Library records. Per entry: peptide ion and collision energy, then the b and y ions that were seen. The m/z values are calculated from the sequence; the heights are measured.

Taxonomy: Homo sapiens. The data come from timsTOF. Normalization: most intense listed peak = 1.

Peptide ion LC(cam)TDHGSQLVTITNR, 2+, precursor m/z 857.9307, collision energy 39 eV
390.210   0.290 = y(3)
503.294   0.645 = y(4)
604.341   0.617 = y(5)
627.255   0.720 = b(5)
684.277   1.000 = b(6)
703.410   0.486 = y(6)
816.494   0.691 = y(7)
1031.584   0.523 = y(9)
1088.606   0.365 = y(10)
1225.665   0.327 = y(11)
1325.652   0.365 = b(12)
1426.699   0.766 = b(13)
1441.739   0.495 = y(13)

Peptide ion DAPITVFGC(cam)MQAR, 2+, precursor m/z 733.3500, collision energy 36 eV
284.124   0.277 = b(3)
397.208   0.783 = b(4)
498.256   0.213 = b(5)
505.255   0.511 = y(4)
597.324   0.255 = b(6)
665.286   0.340 = y(5)
722.307   1.000 = y(6)
744.393   0.353 = b(7)
801.414   0.434 = b(8)
869.376   0.919 = y(7)
961.445   0.459 = b(9)
968.444   0.570 = y(8)
1069.492   0.196 = y(9)
1092.485   0.583 = b(10)
1182.576   0.375 = y(10)
1279.629   0.255 = y(11)

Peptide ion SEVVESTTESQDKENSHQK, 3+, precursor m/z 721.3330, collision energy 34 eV
217.082   0.306 = b(2)
316.150   0.160 = b(3)
412.230   0.174 = y(3)
415.219   0.427 = b(4)
499.262   0.212 = y(4)
544.261   0.452 = b(5)
600.784   0.295 = y(10)^2
613.305   0.218 = y(5)
631.293   0.182 = b(6)
665.305   0.201 = y(11)^2
715.829   0.270 = y(12)^2
742.348   0.113 = y(6)
766.353   0.810 = y(13)^2
809.869   0.311 = y(14)^2
833.389   0.107 = b(8)
870.443   0.336 = y(7)
874.390   1.000 = y(15)^2
875.884   0.242 = b(16)^2
923.924   0.394 = y(16)^2
973.458   0.763 = y(17)^2
1113.528   0.127 = y(9)
1200.560   0.132 = y(10)
1329.603   0.107 = y(11)
1430.651   0.278 = y(12)

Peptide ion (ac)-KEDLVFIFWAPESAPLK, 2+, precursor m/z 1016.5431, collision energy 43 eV
300.155   0.274 = b(2)
357.250   0.416 = y(3)
415.182   0.264 = b(3)
428.287   0.680 = y(4)
515.319   0.289 = y(5)
528.266   0.508 = b(4)
627.335   0.853 = b(5)
644.361   0.305 = y(6)
741.414   0.178 = y(7)
774.403   0.685 = b(6)
812.451   0.574 = y(8)
887.487   1.000 = b(7)
998.531   0.401 = y(9)
1034.556   0.198 = b(8)
1145.599   0.543 = y(10)
1220.635   0.746 = b(9)
1258.683   0.188 = y(11)
1291.672   0.284 = b(10)
1405.751   0.223 = y(12)
1504.820   0.213 = y(13)
1517.767   0.310 = b(12)
1617.904   0.381 = y(14)

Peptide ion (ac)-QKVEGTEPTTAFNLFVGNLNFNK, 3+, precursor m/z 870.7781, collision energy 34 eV
408.224   0.448 = y(3)
522.267   0.721 = y(4)
635.351   0.483 = y(5)
666.328   0.640 = b(12)^2
723.349   0.546 = b(13)^2
749.394   0.971 = y(6)
749.396   0.215 = y(13)^2
779.891   0.692 = b(14)^2
806.416   0.541 = y(7)
814.394   0.401 = b(7)
905.484   0.337 = y(8)
911.447   0.424 = b(8)
963.491   0.215 = y(17)^2
1045.034   0.494 = b(19)^2
1052.552   0.227 = y(9)
1113.542   0.471 = b(10)
1165.636   0.442 = y(10)
1175.589   1.000 = b(21)^2
1232.611   0.308 = b(22)^2
1279.679   0.500 = y(11)

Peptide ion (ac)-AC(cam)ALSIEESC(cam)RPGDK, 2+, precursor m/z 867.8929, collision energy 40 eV
274.086   0.447 = b(2)
319.161   0.835 = y(3)
345.123   0.631 = b(3)
458.207   0.622 = b(4)
545.239   0.408 = b(5)
658.323   0.320 = b(6)
732.346   0.408 = y(6)
787.365   0.524 = b(7)
819.378   0.592 = y(7)
948.420   0.330 = y(8)
1077.463   1.000 = y(9)
1190.547   0.456 = y(10)
1277.579   0.485 = y(11)
1390.663   0.952 = y(12)

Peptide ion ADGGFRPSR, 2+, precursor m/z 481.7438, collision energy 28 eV
262.151   0.961 = y(2)
359.204   1.000 = y(3)
448.183   0.392 = b(5)
604.284   0.438 = b(6)
776.416   0.301 = y(7)
788.369   0.686 = b(8)

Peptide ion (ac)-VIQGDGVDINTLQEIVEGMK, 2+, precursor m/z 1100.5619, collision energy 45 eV
255.170   0.416 = b(2)
335.175   1.000 = y(3)
383.229   0.509 = b(3)
464.217   0.484 = y(4)
555.277   0.323 = b(5)
563.286   0.559 = y(5)
612.299   0.385 = b(6)
676.370   0.348 = y(6)
711.367   0.503 = b(7)
805.412   0.373 = y(7)
826.394   0.224 = b(8)
933.471   0.261 = y(8)
939.478   0.267 = b(9)
1046.555   0.323 = y(9)
1147.603   0.298 = y(10)
1154.569   0.770 = b(11)
1374.730   0.447 = y(12)
1489.757   0.714 = y(13)
1645.847   0.205 = y(15)

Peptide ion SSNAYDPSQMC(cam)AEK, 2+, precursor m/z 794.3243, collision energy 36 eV
276.155   0.756 = y(2)
289.114   0.750 = b(3)
347.193   0.744 = y(3)
360.151   0.428 = b(4)
507.223   0.415 = y(4)
523.215   0.849 = b(5)
638.242   0.822 = b(6)
638.264   0.434 = y(5)
766.322   0.316 = y(6)
853.354   0.204 = y(7)
950.385   0.908 = b(9)
950.407   1.000 = y(8)
1065.434   0.645 = y(9)
1081.426   0.540 = b(10)
1228.497   0.250 = y(10)
1299.534   0.290 = y(11)
1413.577   0.243 = y(12)

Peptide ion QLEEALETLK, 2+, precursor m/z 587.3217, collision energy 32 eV
361.245   0.431 = y(3)
371.193   1.000 = b(3)
490.287   0.577 = y(4)
603.371   0.504 = y(5)
674.408   0.390 = y(6)
803.451   0.325 = y(7)
914.447   0.398 = b(8)
932.494   0.610 = y(8)

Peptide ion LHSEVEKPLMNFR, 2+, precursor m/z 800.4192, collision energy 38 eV
251.150   0.619 = b(2)
338.182   0.560 = b(3)
467.225   0.452 = b(4)
566.293   0.845 = b(5)
777.408   0.810 = y(6)
823.431   1.000 = b(7)
1034.545   0.476 = y(8)
1349.688   0.595 = y(11)
1425.719   0.524 = b(12)

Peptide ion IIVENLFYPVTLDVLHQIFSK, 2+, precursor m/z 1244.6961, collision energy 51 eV
569.329   0.691 = b(5)
622.356   0.667 = y(5)
682.413   0.617 = b(6)
829.482   1.000 = b(7)
872.499   0.667 = y(7)
971.567   0.432 = y(8)
992.545   0.766 = b(8)
1086.594   0.593 = y(9)
1496.847   0.543 = y(13)
1517.825   0.531 = b(13)